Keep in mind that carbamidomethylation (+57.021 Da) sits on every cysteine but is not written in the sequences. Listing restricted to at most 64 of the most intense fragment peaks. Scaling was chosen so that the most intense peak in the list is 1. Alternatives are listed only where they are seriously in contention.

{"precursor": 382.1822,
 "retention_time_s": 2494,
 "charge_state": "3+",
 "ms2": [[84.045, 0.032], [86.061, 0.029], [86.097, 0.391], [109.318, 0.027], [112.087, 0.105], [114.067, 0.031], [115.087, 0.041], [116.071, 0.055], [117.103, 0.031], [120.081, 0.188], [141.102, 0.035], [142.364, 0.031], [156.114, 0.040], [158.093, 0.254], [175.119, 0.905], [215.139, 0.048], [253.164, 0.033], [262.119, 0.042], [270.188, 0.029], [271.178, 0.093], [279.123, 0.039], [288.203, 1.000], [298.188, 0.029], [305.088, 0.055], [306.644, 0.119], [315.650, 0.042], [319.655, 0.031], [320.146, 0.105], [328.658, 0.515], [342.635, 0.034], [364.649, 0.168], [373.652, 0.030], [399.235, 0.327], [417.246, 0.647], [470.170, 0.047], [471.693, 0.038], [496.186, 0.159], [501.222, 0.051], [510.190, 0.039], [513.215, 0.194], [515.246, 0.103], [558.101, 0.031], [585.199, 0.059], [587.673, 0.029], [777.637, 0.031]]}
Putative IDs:
1. SSSATYMELR 0.90
PTMs: none; Formula: C47H77N13O18S; Explained intensity: 59%; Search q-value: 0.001; Stretches of unproven order: S1-M7
Assignments: Imm-E-H2O at 84.045; Imm-L/I at 86.097; Imm-R-NH3 at 112.087; y1-NH3 at 158.093; y1 at 175.119; y2-NH3 at 271.178; y2 at 288.203; y3-H2O at 399.235; y3 at 417.246

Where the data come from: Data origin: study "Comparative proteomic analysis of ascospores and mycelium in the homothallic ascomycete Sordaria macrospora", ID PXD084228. Origin (species): Sordaria macrospora. The sample: genotype: wild type; medium: SWG medium. The protease used was trypsin. Note that the data were acquired on Q Exactive HF with HCD fragmentation.